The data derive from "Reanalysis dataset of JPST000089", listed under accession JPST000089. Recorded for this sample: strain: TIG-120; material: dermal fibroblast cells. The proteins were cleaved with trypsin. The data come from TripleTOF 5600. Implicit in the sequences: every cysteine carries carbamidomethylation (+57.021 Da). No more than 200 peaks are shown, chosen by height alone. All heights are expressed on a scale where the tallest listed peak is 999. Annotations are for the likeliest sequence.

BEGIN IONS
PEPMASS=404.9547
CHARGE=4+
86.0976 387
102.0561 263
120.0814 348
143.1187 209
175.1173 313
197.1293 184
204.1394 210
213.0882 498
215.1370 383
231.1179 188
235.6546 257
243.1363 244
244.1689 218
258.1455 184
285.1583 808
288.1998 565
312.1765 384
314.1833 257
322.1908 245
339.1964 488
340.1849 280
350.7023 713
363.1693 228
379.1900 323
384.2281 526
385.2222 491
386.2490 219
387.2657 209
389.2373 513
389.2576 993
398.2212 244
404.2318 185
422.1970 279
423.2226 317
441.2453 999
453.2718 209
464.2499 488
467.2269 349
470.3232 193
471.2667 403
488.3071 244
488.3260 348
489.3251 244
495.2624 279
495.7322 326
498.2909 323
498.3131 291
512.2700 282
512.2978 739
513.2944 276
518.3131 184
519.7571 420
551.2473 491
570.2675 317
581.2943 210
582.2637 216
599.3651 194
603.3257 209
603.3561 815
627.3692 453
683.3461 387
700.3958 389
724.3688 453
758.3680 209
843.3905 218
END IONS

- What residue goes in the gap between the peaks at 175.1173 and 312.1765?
  The distance between the peaks is 137.0592, which fits the residue mass of histidine (H), 137.0589.

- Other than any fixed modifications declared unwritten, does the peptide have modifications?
  No, nothing to report.

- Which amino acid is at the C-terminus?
  The residue is arginine (R).

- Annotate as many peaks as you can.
  m/z 175.12: y1
m/z 312.18: y2
m/z 570.27: y4
m/z 683.35: y5
m/z 843.39: y6
m/z 422.20: y6^2
m/z 495.73: y7^2
m/z 385.22: b3
m/z 498.31: b4
m/z 627.37: b5
m/z 314.18: b5^2
m/z 423.22: y3-18
m/z 551.25: y8-18^2
m/z 379.19: b6-17^2
m/z 599.37: a5
m/z 86.10: imm(L/I)
m/z 102.06: imm(E)
m/z 120.08: imm(F)

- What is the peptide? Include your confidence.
  IRDLEFCLEEHR
Confidence in the match: secure

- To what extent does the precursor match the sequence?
  The mass error is +7.4 ppm, as the calculated m/z is 404.9517.

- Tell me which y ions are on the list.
  y1, y2, y4, y5, y6 and y7.